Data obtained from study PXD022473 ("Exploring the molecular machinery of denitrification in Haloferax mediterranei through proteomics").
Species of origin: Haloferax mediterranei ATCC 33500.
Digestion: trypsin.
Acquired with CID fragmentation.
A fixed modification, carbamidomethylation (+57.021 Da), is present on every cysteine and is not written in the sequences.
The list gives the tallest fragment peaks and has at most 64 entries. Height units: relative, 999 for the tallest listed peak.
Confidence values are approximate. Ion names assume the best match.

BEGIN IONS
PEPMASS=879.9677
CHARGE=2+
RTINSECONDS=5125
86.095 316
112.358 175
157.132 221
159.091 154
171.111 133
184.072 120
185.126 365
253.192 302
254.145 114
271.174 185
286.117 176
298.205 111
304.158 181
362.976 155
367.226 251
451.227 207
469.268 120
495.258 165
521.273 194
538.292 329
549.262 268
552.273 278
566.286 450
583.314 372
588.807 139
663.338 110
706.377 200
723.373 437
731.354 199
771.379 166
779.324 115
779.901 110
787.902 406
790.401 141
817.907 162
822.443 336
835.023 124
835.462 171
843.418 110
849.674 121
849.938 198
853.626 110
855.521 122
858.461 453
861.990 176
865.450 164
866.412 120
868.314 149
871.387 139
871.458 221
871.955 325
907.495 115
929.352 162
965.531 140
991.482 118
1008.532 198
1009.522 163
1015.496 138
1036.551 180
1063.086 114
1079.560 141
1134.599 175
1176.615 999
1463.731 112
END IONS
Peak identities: {"imm L/I": 86.095, "a2+": 157.132, "imm W": 159.091, "int. LG": 171.111, "b2+": 185.126, "int. VK(carb)": 271.174, "b3+": 298.205, "y2+": 304.158, "y3+": 451.227, "b5+": 469.268, "int. K(carb)TFE": 549.262, "y4+": 552.273, "b6-NH3+": 566.286, "b6+": 583.314, "y9++": 588.807, "b7-NH3+": 663.338, "y5+": 723.373, "y12++": 731.354, "y13++": 787.902, "y6+": 822.443, "precursor-NH3++": 871.458, "precursor-NH3++ iso1": 871.955, "y7-NH3+": 991.482, "y7+": 1008.532, "b10+": 1036.551, "y8+": 1079.560, "y9+": 1176.615}
Candidate peptides:
- ALLGNNPAWVK(carb)TFER - 90%
Modifications: carbamylation on K11
Elemental formula: C80H123N23O22
Bonds covered: 11 of 14
Source protein: dolichyl-phosphooligosaccharide-protein glycotransferase (stt3, I3R4Y8)
Protein positions: 873-887
Protein's organism: Haloferax mediterranei
Observed mass: 1757.921 Da
Order not fixed by the main ion series: A1-L2, G4-N5, E14-R15